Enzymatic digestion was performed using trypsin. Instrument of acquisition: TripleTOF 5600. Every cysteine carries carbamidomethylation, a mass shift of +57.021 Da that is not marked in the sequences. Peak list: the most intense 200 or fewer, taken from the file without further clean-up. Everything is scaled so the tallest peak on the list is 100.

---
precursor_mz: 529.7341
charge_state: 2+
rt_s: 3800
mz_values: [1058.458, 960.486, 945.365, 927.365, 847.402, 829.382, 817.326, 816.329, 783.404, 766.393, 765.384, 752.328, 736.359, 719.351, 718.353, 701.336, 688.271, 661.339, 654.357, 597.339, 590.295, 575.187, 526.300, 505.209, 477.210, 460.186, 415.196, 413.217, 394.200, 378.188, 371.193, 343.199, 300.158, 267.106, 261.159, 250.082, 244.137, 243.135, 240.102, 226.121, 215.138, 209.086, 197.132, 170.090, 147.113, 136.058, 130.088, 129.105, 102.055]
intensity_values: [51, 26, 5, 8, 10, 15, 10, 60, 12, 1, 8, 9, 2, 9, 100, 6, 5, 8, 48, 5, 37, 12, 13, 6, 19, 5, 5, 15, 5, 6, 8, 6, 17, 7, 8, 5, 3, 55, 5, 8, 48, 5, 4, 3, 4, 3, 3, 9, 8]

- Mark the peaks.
  y1 +K	147.113
y2 +N	261.159
y4 +S(ph)M(ox)	575.187
y5 +L	688.271
y7 +GA	816.329
y8 +E	945.365
b2 +LE	243.135
b3 +G	300.158
b4 +A	371.193
y1-NH3	130.088
y4-H3PO4	477.210
y5-H3PO4	590.295
y6-H3PO4	661.339
y7-H3PO4	718.353
y8-H3PO4	847.402
y8-H2O	927.365
a2	215.138
a4	343.199
precursor	1058.458
imm. E	102.055
b2 isotope	244.137
y7-H3PO4 isotope	719.351
y7 isotope	817.326

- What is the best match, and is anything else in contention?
  LEGALS(ph)M(ox)NK
Probability correct: 99%

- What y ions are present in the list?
  y1, y2, y4, y5, y7 and y8.

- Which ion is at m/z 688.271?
  m/z 688.271 represents y5, namely the last 5 residues (LSMNK), charge 1+.

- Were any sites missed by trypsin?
  No site was missed.

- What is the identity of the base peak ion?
  m/z 718.353 is identified as y7-H3PO4, representing the last 7 residues (GALSMNK), charge 1+ after loss of phosphoric acid.